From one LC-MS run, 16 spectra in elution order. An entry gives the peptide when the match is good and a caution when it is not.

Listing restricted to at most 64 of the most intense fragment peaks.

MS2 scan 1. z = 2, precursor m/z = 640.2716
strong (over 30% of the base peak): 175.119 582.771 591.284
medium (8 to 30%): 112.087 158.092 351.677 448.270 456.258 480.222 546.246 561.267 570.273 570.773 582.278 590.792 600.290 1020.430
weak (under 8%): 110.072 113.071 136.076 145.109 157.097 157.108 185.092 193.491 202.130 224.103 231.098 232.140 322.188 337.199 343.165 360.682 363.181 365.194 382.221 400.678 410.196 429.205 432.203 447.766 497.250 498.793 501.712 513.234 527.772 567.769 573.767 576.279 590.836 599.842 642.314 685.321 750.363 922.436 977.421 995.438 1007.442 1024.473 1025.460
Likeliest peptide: [iTRAQ4plex]-GYDRGGS[Phospho]MGR
Match probability: 99%
Molecular formula: C45[13C]3H79N17[15N]O19PS
Identified fragments:
112.09: immonium R-NH3
136.08: immonium Y
145.11: whole tag
157.11: y1-H2O+
158.09: y1-NH3+
175.12: y1+
202.13: b1+
232.14: y2+
337.20: a2+
351.68: y7-H3PO4++
363.18: y3+
365.19: b2+
410.20: b7-H3PO4++
432.20: y4-H3PO4+
480.22: b3+
546.25: y6-H3PO4+
591.28: prec-H3PO4++
750.36: b6+
1007.44: b9-H3PO4+

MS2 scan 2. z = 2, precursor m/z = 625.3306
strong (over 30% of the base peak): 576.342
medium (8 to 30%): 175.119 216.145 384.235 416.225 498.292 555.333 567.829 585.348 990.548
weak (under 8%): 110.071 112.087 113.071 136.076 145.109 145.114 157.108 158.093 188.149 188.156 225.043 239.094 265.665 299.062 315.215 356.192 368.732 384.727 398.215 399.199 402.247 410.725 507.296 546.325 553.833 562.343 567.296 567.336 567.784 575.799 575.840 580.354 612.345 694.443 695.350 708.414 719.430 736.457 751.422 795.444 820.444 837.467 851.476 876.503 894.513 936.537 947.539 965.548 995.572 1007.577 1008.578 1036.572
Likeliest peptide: [iTRAQ4plex]-AVS[Phospho]PVRPSGR
Match probability: 99%
Molecular formula: C47[13C]3H89N17[15N]O17P
Identified fragments:
112.09: immonium R-NH3
145.11: whole tag
157.11: y1-H2O+
158.09: y1-NH3+
175.12: y1+
188.15: a1+
216.15: b1+
315.22: b2+
368.73: b6-H3PO4++
384.24: b3-H3PO4+
384.73: y7++
398.22: y4-H2O+
399.20: y4-NH3+
416.23: y4+
576.34: prec-H3PO4++
580.35: b5-H3PO4+
736.46: b6-H3PO4+
751.42: y7-NH3+
837.47: y8-H3PO4+
936.54: y9-H3PO4+

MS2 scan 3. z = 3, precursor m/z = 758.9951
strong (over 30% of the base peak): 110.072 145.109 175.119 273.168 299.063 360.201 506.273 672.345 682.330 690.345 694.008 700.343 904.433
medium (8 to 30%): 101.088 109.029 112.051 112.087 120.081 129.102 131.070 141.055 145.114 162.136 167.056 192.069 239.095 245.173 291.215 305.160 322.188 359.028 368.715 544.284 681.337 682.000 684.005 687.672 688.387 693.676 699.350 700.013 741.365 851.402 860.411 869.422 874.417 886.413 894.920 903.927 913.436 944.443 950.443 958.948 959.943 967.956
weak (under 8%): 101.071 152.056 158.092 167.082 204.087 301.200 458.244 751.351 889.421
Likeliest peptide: [iTRAQ4plex]-QSPSSS[Phospho]PTHERSPS[Phospho]PSFR
Match probability: 70%
Alternatives: [iTRAQ4plex]-QSPSS[Phospho]SPTHERSPS[Phospho]PSFR (prob. 10%); [iTRAQ4plex]-QSPSSS[Phospho]PTHERS[Phospho]PSPSFR (prob. 5%)
The site of the modification is ambiguous.
Identified fragments under the best match:
101.07: immonium Q
110.07: immonium H
112.09: immonium R-NH3
120.08: immonium F
145.11: whole tag
158.09: y1-NH3+
175.12: y1+
245.17: a1+
273.17: b1+
305.16: y2-NH3+
322.19: y2+
360.20: b2+
458.24: y8-H3PO4++
506.27: y4+
544.28: b4+
672.35: y6-H3PO4+
690.35: y12-H3PO4++
700.34: b6-H3PO4+

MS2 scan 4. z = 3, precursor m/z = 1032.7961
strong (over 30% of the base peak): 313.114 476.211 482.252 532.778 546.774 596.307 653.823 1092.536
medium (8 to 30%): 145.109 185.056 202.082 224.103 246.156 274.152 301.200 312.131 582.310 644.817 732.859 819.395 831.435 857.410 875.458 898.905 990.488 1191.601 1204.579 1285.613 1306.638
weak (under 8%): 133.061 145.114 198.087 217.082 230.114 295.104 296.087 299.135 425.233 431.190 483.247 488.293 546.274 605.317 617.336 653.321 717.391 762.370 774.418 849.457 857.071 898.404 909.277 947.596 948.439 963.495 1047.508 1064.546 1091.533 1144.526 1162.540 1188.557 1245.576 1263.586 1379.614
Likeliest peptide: [iTRAQ4plex]-ESDTK[iTRAQ4plex]NEVNGTSEDIK[iTRAQ4plex]SEGDTQS[Phospho]N
Match probability: 75%
Alternatives: [iTRAQ4plex]-ESDTK[iTRAQ4plex]NEVNGTSEDIK[iTRAQ4plex]SEGDT[Phospho]QSN (prob. 10%)
The site of the modification is ambiguous.
Identified fragments under the best match:
133.06: y1+
145.11: whole tag
202.08: y2-H3PO4+
217.08: internal DT
230.11: internal TQ
246.16: a1+
274.15: b1+
425.23: b5++
431.19: y4-H3PO4+
476.21: b3+
482.25: b6++
488.29: internal TK[iTRAQ4plex]N
546.77: b7++
596.31: b8++
617.34: internal TK[iTRAQ4plex]NE
644.82: b9-NH3++
653.32: b9++
831.44: b5-H2O+
849.46: b5+
963.50: b6+
1064.55: a7+
1092.54: b7+
1191.60: b8+
1204.58: y10-H3PO4+

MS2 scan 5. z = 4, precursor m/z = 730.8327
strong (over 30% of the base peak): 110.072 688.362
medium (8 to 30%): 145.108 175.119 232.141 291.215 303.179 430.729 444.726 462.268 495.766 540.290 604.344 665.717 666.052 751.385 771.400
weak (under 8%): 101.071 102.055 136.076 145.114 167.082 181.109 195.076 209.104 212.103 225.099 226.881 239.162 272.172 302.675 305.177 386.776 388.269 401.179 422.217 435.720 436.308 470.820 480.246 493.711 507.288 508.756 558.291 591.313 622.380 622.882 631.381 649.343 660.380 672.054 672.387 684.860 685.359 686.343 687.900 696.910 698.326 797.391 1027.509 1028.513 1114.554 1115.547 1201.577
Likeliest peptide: [iTRAQ4plex]-SAPAS[Phospho]PNHAGVLSAHSSGAQT[Phospho]PESLSR
Match probability: 95%
Molecular formula: C112[13C]3H188N37[15N]O47P2
Identified fragments:
101.07: immonium Q
102.06: immonium E
110.07: immonium H
145.11: whole tag
175.12: y1+
181.11: internal HA-CO
209.10: internal HA
212.10: internal PN
225.10: internal HS
232.14: b1+
303.18: b2+
444.73: b8-H3PO4++
462.27: y4+
480.25: b9-H3PO4++
493.71: b8++
508.76: b10-H3PO4++
540.29: b5-H3PO4+
558.29: b11-H3PO4++
591.31: y5+
688.36: y6+
698.33: b13-H2O++
751.39: b7-H3PO4+
771.40: y7-H3PO4+
1027.51: y10-H3PO4+
1028.51: y10-H3PO4+ M+1
1114.55: y11-H3PO4+
1201.58: y12-H3PO4+

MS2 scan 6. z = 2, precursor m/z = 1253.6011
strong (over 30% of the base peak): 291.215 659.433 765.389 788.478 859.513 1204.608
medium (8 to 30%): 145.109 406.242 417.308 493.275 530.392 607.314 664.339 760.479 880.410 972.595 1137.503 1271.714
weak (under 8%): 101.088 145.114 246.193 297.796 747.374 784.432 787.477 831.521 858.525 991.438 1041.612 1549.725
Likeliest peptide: [iTRAQ4plex]-K[iTRAQ4plex]LEEALS[Phospho]TEGAEDTGNSDK[iTRAQ4plex]
Match probability: 85%
Alternatives: [iTRAQ4plex]-K[iTRAQ4plex]LEEALST[Phospho]EGAEDTGNSDK[iTRAQ4plex] (prob. 15%)
The site of the modification is ambiguous.
Molecular formula: C92[13C]9H169N25[15N]3O43P
Identified fragments under the best match:
145.11: whole tag
291.22: y1+
406.24: y2+
417.31: b1+
493.28: y3+
530.39: b2+
607.31: y4+
659.43: b3+
664.34: y5+
747.37: y6-H2O+
760.48: a4+
765.39: y6+
788.48: b4+
831.52: a5+
859.51: b5+
880.41: y7+
972.60: b6+
991.44: y8-H2O+
1041.61: b7-H3PO4+
1137.50: y10+
1204.61: prec-H3PO4++
1271.71: b9-H3PO4+
1549.73: y14-H3PO4+

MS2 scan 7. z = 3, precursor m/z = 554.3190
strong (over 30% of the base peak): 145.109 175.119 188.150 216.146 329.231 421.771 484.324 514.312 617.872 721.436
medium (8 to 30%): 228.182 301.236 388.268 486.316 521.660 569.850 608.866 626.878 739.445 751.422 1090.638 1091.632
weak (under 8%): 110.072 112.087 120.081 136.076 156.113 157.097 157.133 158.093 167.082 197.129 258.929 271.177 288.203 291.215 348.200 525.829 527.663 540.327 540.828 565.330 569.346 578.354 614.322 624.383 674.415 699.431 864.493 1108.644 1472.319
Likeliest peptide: [iTRAQ4plex]-AIPSGK[iTRAQ4plex]PAS[Phospho]PVLR
Match probability: 99%
Molecular formula: C66[13C]6H126N19[15N]2O21P
Identified fragments:
112.09: immonium R-NH3
145.11: whole tag
158.09: y1-NH3+
175.12: y1+
188.15: a1+
197.13: internal PV
216.15: b1+
271.18: y2-NH3+
288.20: y2+
301.24: a2+
329.23: b2+
421.77: b6++
484.32: y4+
514.31: internal PSGK[iTRAQ4plex]
521.66: prec-H3PO4+++
525.83: y9-H3PO4++
540.33: b9-H3PO4++
540.83: b9-H3PO4++ M+1
569.35: y10-H3PO4++
617.87: y11-H3PO4++
624.38: y6-H3PO4+
674.42: y12-H3PO4++
721.44: y7-H3PO4+

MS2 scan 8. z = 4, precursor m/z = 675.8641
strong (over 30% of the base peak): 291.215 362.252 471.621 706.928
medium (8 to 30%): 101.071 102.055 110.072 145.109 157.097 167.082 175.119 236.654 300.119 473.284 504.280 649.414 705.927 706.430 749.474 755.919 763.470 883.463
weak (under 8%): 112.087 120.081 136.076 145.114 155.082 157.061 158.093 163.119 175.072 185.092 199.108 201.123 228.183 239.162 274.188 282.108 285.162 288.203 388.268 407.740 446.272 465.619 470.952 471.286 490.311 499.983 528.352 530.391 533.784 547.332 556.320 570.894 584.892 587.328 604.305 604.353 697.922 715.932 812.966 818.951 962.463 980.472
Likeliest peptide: [iTRAQ4plex]-K[iTRAQ4plex]LPSK[iTRAQ4plex]S[Phospho]LEDIPSDSSNQAK[iTRAQ4plex]
Match probability: 50%
Alternatives: [iTRAQ4plex]-K[iTRAQ4plex]LPS[Phospho]K[iTRAQ4plex]SLEDIPSDSSNQAK[iTRAQ4plex] (prob. 45%)
The site of the modification is ambiguous.
Identified fragments under the best match:
101.07: immonium Q
102.06: immonium E
145.11: whole tag
157.06: internal SS-H2O
157.10: internal PS-CO
167.08: internal PS-H2O
175.07: internal SS
185.09: internal PS
274.19: y1-NH3+
282.11: internal PSD-H2O
291.22: y1+
300.12: internal PSD
362.25: y2+
473.28: y3-NH3+
490.31: y3+
504.28: b9+++
528.35: b6-H3PO4++
530.39: b2+
584.89: b7-H3PO4++
587.33: y4-NH3+
604.35: y4+
649.41: b8-H3PO4++
706.93: b9-H3PO4++
755.92: b9++
763.47: b10-H3PO4++
962.46: y8-H2O+
980.47: y8+

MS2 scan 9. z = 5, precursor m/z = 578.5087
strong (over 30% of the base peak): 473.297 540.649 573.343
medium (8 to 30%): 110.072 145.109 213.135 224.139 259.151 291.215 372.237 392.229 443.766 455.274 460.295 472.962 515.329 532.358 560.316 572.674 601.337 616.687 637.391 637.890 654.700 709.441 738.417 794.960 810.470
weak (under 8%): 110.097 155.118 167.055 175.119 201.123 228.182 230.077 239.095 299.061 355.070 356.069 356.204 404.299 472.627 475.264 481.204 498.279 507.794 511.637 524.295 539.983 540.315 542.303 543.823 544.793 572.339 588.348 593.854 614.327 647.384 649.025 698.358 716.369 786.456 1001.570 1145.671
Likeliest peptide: [iTRAQ4plex]-NLTSSS[Phospho]LNDISDK[iTRAQ4plex]PEK[iTRAQ4plex]DQLK[iTRAQ4plex]
Match probability: 45%
Alternatives: [iTRAQ4plex]-NLTSS[Phospho]SLNDISDK[iTRAQ4plex]PEK[iTRAQ4plex]DQLK[iTRAQ4plex] (prob. 35%); [iTRAQ4plex]-NLT[Phospho]SSSLNDISDK[iTRAQ4plex]PEK[iTRAQ4plex]DQLK[iTRAQ4plex] (prob. 10%)
The site of the modification is ambiguous.
Identified fragments under the best match:
145.11: whole tag
201.12: internal IS
230.08: internal ND
259.15: b1+
291.22: y1+
372.24: b2+
404.30: y2+
455.27: b3-H2O+
460.30: y5++
473.30: y8+++
475.26: internal SDK[iTRAQ4plex]
511.64: y9+++
515.33: y3-NH3+
532.36: y3+
540.65: y10+++
542.30: b4-H2O+
560.32: b4+
573.34: y7++
588.35: internal ISDK[iTRAQ4plex]
614.33: internal DK[iTRAQ4plex]PE
616.69: y12+++
647.38: y4+
654.70: y13+++
709.44: y8++
716.37: b6-H3PO4+
810.47: y10++
1145.67: y7+

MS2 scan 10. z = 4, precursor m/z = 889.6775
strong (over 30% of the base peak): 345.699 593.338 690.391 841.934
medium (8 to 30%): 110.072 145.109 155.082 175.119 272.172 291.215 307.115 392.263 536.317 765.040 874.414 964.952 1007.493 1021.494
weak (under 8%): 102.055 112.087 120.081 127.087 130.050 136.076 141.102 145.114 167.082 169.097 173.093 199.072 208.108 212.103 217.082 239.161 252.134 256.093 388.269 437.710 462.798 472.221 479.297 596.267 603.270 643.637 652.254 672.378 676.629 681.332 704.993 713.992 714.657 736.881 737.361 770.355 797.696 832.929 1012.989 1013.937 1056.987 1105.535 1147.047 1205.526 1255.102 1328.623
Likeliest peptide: [iTRAQ4plex]-SQNREDS[Phospho]FDYSK[iTRAQ4plex]SNLPATAGSEIPGGSTK[iTRAQ4plex]
Match probability: 90%
Molecular formula: C139[13C]9H236N40[15N]3O56P
Identified fragments:
102.06: immonium E
112.09: immonium R-NH3
120.08: immonium F
127.09: internal PG-CO
136.08: immonium Y
141.10: internal PA-CO
145.11: whole tag
155.08: internal PG
169.10: internal PA
173.09: internal AT
199.07: internal SE-H2O
212.10: internal PGG
217.08: internal SE
291.22: y1+
345.70: y6++
392.26: y2+
437.71: b6++
472.22: b7-H3PO4++
479.30: y3+
536.32: y4+
593.34: y5+
603.27: b9-H3PO4++
652.25: b9++
672.38: y6-H2O+
690.39: y6+
713.99: b15+++
874.41: b6+
964.95: b14-H3PO4++
1013.94: b14++
1021.49: b15-H3PO4++
1105.54: b17-H3PO4++
1205.53: b9-H3PO4+

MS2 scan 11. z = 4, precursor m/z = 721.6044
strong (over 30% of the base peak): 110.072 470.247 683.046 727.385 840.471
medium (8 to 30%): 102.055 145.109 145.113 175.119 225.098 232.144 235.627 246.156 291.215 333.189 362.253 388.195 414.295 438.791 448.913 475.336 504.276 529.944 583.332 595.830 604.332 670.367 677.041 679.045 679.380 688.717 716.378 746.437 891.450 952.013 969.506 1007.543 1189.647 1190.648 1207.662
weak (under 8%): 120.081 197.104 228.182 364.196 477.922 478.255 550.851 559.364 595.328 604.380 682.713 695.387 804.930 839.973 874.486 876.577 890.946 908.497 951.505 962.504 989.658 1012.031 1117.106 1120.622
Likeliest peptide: [iTRAQ4plex]-LRPYFEGLSHSSSQT[Phospho]EIGSIHSAR
Match probability: 35%
Alternatives: [iTRAQ4plex]-LRPYFEGLSHSS[Phospho]SQTEIGSIHSAR (prob. 30%); [iTRAQ4plex]-LRPYFEGLSHSSS[Phospho]QTEIGSIHSAR (prob. 30%)
The site of the modification is ambiguous.
Identified fragments under the best match:
102.06: immonium E
110.07: immonium H
120.08: immonium F
145.11: whole tag
175.12: y1+
197.10: internal SH-CO
225.10: internal SH
235.63: y4++
246.16: y2+
333.19: y3+
364.20: y7++
414.30: b2+
448.91: b10+++
470.25: y4+
477.92: b11+++
478.26: b11+++ M+1
504.28: b7++
583.33: y5+
595.33: b9-H2O++
595.83: b9-H2O++ M+1
604.33: b9++
670.37: y6+
716.38: b11++
727.39: y7+
840.47: y8+
951.51: y9-H2O+
969.51: y9+
1007.54: b7+
1120.62: b8+
1189.65: b9-H2O+
1190.65: b9-H2O+ M+1
1207.66: b9+

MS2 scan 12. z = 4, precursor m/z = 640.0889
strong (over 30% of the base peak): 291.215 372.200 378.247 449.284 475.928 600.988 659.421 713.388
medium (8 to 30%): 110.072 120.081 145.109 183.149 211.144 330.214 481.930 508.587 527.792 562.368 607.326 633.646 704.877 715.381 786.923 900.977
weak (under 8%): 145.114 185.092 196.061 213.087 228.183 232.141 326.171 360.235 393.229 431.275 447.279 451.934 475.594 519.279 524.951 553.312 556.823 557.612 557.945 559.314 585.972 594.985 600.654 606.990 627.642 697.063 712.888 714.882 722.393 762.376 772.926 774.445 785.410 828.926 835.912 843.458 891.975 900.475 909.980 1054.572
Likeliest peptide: [iTRAQ4plex]-SAS[Phospho]PSQK[iTRAQ4plex]RPTDFIDPLASK[iTRAQ4plex]
Match probability: 95%
Molecular formula: C101[13C]9H182N28[15N]3O36P
Identified fragments:
120.08: immonium F
145.11: whole tag
183.15: internal PL-CO
185.09: internal PS
211.14: internal PL
213.09: internal DP
232.14: b1+
291.22: y1+
326.17: internal IDP
330.21: y5++
360.24: y2-H2O+
372.20: b3-H3PO4+
378.25: y2+
431.28: y3-H2O+
449.28: y3+
508.59: b11+++
556.82: b8-H3PO4++
557.61: b12+++
557.95: b12+++ M+1
562.37: y4+
633.65: b14+++
659.42: y5+
713.39: b11-H3PO4++
762.38: b11++
774.45: y6+
786.92: b12-H3PO4++
835.91: b12++
843.46: b13-H3PO4++
900.98: b14-H3PO4++

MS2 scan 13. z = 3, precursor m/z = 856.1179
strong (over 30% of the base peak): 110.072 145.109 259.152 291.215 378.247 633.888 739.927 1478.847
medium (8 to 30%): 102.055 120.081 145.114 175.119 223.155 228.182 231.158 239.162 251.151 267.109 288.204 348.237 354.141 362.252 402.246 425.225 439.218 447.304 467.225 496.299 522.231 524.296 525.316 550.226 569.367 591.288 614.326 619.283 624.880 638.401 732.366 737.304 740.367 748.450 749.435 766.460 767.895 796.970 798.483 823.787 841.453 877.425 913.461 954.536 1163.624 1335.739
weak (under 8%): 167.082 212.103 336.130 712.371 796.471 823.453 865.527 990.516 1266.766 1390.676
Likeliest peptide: [iTRAQ4plex]-NPS[Phospho]VSEHLPDEK[iTRAQ4plex]VQLFSK[iTRAQ4plex]
Match probability: 85%
Alternatives: [iTRAQ4plex]-NPSVS[Phospho]EHLPDEK[iTRAQ4plex]VQLFSK[iTRAQ4plex] (prob. 15%)
The site of the modification is ambiguous.
Molecular formula: C103[13C]9H181N27[15N]3O36P
Identified fragments under the best match:
102.06: immonium E
110.07: immonium H
120.08: immonium F
145.11: whole tag
223.16: internal HL-CO
231.16: a1+
251.15: internal HL
259.15: b1+
267.11: internal EH
291.22: y1+
336.13: internal SEH-H2O
354.14: internal SEH
378.25: y2+
402.25: internal EK[iTRAQ4plex]
425.23: b3-H3PO4+
439.22: b7-H3PO4++
467.23: internal SEHL
524.30: b4-H3PO4+
525.32: y3+
569.37: y7++
614.33: internal PDEK[iTRAQ4plex]
624.88: y8-H2O++
633.89: y8++
638.40: y4+
739.93: y10++
740.37: b6-H3PO4+
748.45: y5-H2O+
749.44: y5-NH3+
766.46: y5+
796.47: y11++
823.45: prec-H3PO4+++
823.79: prec-H3PO4+++ M+1
841.45: internal PDEK[iTRAQ4plex]VQ
865.53: y6+
877.43: b7-H3PO4+
990.52: b8-H3PO4+
1266.77: y8+
1478.85: y10+

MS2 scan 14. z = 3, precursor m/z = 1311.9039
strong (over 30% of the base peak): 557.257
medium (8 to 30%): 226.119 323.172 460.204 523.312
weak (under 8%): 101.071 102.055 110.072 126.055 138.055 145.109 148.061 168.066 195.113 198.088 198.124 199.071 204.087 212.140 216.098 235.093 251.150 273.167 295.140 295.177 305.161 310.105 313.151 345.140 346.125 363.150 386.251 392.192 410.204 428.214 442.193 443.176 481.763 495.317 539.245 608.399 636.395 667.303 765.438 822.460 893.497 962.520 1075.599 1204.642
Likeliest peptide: [iTRAQ4plex]-QLHIEGAS[Phospho]LELSDDDTESK[iTRAQ4plex]TS[Phospho]DVNDTQPPQSE
Match probability: 20%
Alternatives: [iTRAQ4plex]-QLHIEGAS[Phospho]LELS[Phospho]DDDTESK[iTRAQ4plex]TSDVNDTQPPQSE (prob. 20%); [iTRAQ4plex]-QLHIEGAS[Phospho]LELSDDDTES[Phospho]K[iTRAQ4plex]TSDVNDTQPPQSE (prob. 20%); [iTRAQ4plex]-QLHIEGAS[Phospho]LELSDDDTESK[iTRAQ4plex]T[Phospho]SDVNDTQPPQSE (prob. 10%)
The site of the modification is ambiguous.
Identified fragments under the best match:
101.07: immonium Q
102.06: immonium E
110.07: immonium H
145.11: whole tag
148.06: y1+
195.11: internal PP
198.09: internal QS-H2O
198.12: internal QP-CO
216.10: internal QS
226.12: internal QP
235.09: y2+
251.15: internal LH
273.17: b1+
295.14: internal PQS-H2O
313.15: internal PQS
323.17: internal QPP
345.14: y3-H2O+
346.13: y3-NH3+
363.15: y3+
386.25: b2+
410.20: internal PPQS
442.19: y4-H2O+
443.18: y4-NH3+
460.20: y4+
481.76: b8-H3PO4++
495.32: a3+
523.31: b3+
539.25: y5-H2O+
557.26: y5+
608.40: a4+
636.40: b4+
667.30: y6-H2O+
765.44: b5+
822.46: b6+
893.50: b7+
962.52: b8-H3PO4+
1075.60: b9-H3PO4+
1204.64: b10-H3PO4+

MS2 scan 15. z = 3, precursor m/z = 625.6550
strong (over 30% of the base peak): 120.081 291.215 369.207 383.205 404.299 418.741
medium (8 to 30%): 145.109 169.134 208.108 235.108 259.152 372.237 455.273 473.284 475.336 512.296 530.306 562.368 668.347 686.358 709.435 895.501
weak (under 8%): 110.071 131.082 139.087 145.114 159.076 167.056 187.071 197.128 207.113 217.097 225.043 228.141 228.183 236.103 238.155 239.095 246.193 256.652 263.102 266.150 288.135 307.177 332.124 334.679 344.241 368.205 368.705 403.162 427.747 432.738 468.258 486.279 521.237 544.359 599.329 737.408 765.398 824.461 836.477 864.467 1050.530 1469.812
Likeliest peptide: [iTRAQ4plex]-NITGSS[Phospho]PVADFSAIK[iTRAQ4plex]
Match probability: 85%
Alternatives: [iTRAQ4plex]-NITGS[Phospho]SPVADFSAIK[iTRAQ4plex] (prob. 15%)
The site of the modification is ambiguous.
Molecular formula: C74[13C]6H132N19[15N]2O28P
Identified fragments under the best match:
120.08: immonium F
131.08: internal TG-CO
145.11: whole tag
159.08: internal TG
169.13: internal PV-CO
187.07: internal AD
197.13: internal PV
207.11: internal FS-CO
217.10: internal FS-H2O
235.11: internal FS
259.15: b1+
263.10: internal DF
291.22: y1+
344.24: a2+
372.24: b2+
404.30: y2+
455.27: b3-H2O+
473.28: b3+
475.34: y3+
512.30: b4-H2O+
530.31: b4+
544.36: y4-H2O+
562.37: y4+
599.33: b5-H2O+
686.36: b6-H3PO4+
709.44: y5+
824.46: y6+
895.50: y7+

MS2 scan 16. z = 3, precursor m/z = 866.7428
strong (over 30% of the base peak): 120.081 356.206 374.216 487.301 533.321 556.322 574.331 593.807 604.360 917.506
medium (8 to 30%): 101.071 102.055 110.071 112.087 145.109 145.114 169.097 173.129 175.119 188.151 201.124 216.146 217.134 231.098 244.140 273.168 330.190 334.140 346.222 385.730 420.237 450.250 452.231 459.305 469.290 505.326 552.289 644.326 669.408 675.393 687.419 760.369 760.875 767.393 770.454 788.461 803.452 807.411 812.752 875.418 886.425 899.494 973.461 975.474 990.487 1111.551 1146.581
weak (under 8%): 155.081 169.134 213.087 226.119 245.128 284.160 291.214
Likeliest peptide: [iTRAQ4plex]-AGTLSITEFADM[Oxidation]LSGNAGGFRS[Phospho]R
Match probability: 98%
Molecular formula: C104[13C]3H173N31[15N]O39PS
Identified fragments:
102.06: immonium E
112.09: immonium R-NH3
120.08: immonium F
145.11: whole tag
173.13: internal LS-CO
175.12: y1+
188.15: a1+
201.12: internal LS
213.09: internal TE-H2O
216.15: b1+
231.10: internal TE
244.14: y2-H3PO4+
273.17: b2+
334.14: internal FAD
346.22: a3+
356.21: b3-H2O+
374.22: b3+
452.23: y9-H3PO4++
459.31: a4+
469.29: b4-H2O+
487.30: b4+
552.29: y11-H3PO4++
556.32: b5-H2O+
574.33: b5+
669.41: b6-H2O+
687.42: b6+
770.45: b7-H2O+
788.46: b7+
899.49: b8-H2O+
917.51: b8+
990.49: y10-H3PO4+

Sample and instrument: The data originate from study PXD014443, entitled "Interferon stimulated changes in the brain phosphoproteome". This sample is of Mus musculus origin. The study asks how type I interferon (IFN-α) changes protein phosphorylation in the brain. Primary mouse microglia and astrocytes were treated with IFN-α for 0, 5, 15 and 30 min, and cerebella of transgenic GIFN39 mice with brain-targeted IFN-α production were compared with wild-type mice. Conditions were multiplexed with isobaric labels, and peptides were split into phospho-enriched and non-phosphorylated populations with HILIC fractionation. Conditions of this sample: material: primary astrocytes; extract: singly phosphorylated peptides; fraction: 2. Peptides were produced with trypsin as the protease. Recorded on Q Exactive.